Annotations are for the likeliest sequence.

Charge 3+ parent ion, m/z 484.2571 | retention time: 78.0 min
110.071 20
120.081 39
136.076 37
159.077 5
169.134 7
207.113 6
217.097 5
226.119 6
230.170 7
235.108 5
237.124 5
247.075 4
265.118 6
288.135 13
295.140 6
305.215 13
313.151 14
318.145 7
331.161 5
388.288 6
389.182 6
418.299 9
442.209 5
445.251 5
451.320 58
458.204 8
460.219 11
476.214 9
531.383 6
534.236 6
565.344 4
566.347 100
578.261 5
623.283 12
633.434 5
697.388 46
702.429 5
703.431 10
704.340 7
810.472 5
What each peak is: 451.320 = y1; 566.347 = y2; 697.388 = y3; 810.472 = y4; 235.108 = b2; 217.097 = b2-H2O; 288.135 = b3-H2O; 460.219 = b5-H2O; 623.283 = b6-H2O; 207.113 = a2; 159.077 = int SA; 237.124 = int TY-CO; 247.075 = int MD; 265.118 = int TY; 331.161 = int SAAT; 120.081 = immonium F; 136.076 = immonium Y; 305.215 = whole tag
Likeliest peptide: FSAATYLMDK[TMTpro] (0.99)
Monoisotopic mass: 1449.7498 Da; Precursor error: -0.3 ppm; Precursor neutral mass: 1449.749 Da

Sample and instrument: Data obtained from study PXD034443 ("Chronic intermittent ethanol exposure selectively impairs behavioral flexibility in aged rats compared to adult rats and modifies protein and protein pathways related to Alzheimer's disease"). The origin of the sample is Rattus norvegicus. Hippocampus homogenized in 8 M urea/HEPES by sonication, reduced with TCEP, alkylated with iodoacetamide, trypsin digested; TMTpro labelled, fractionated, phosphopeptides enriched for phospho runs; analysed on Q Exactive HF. The sample: material: hippocampus; time: young adult (8 weeks old at start); tmt mix: ethanol gavage and water gavage rats; fraction: 3. Cleaved with trypsin. Data acquired on Q Exactive HF.